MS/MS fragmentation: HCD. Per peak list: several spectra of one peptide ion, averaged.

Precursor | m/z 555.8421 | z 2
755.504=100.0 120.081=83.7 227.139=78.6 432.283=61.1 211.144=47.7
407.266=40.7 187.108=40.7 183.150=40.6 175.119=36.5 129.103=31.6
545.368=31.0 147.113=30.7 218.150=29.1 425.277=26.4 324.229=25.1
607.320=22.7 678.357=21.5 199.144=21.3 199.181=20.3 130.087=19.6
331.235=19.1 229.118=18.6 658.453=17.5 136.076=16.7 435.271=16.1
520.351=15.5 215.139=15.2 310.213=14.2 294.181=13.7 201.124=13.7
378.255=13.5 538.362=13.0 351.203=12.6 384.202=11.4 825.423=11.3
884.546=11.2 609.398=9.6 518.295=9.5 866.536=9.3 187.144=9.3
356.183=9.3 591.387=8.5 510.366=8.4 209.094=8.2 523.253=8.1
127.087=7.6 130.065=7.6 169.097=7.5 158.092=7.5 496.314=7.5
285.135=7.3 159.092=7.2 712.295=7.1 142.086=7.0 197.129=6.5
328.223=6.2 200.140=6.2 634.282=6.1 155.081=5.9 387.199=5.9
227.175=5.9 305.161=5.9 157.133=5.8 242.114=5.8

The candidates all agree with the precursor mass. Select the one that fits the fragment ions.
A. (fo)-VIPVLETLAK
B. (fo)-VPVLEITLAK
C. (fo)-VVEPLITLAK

(fo)-VVEPLITLAK (C).

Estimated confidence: almost certain, 99%
What each peak is: y1-H2O+ at 129.103, y1-NH3+ at 130.087, y1+ at 147.113, a2+ at 199.144, y2-H2O+ at 200.140, y2-NH3+ at 201.124, y2+ at 218.150, b2+ at 227.139, internal-LIT-H2O at 310.213, internal-PLI at 324.229, internal-LIT at 328.223, y3+ at 331.235, b3+ at 356.183, y7++ at 378.255, internal-PLIT at 425.277, y4+ at 432.283, internal-PLITL at 538.362, y5+ at 545.368, internal-PLITLA at 609.398, y6+ at 658.453, y7+ at 755.504, y8-H2O+ at 866.536, y8+ at 884.546